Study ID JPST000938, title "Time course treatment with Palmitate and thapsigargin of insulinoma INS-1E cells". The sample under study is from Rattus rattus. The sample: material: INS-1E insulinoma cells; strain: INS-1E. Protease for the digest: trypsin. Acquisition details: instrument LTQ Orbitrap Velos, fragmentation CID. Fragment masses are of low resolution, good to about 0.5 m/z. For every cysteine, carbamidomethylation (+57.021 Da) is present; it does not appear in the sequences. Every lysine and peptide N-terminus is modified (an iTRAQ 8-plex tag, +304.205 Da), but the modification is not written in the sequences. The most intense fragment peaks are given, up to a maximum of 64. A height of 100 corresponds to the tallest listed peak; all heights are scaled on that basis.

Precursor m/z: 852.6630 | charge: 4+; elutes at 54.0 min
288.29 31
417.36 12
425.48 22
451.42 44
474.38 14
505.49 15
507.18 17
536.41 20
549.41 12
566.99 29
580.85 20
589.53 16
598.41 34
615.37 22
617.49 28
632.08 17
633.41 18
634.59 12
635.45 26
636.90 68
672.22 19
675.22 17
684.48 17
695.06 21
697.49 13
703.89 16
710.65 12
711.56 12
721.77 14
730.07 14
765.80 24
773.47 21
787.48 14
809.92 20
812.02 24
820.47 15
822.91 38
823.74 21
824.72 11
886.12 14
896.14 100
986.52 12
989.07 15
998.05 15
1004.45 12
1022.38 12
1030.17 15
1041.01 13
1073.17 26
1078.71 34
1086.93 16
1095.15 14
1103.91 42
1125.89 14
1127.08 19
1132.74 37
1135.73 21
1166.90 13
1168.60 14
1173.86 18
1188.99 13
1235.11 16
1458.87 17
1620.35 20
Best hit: M[Oxidation]GHGDEIVLADANFPTSSICQCGPIEIR (90%)
Formula: C137[13C]7H231N40[15N]O48S3; Monoisotopic mass: 3406.6263 Da; Bonds covered: 8 of 27; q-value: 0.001
Assigned peaks:
| m/z | ion |
|---|---|
| 896.14 | b14++ |
| 636.90 | b9++ |
| 1132.74 | y9 |
| 288.29 | y2 |
| 566.99 | y9++ |
| 1073.17 | b18-H2O++ |
| 684.48 | y6 |
| 1458.87 | b11 |
| 474.38 | b6++ |
| 730.07 | b11++ |
| 417.36 | y3 |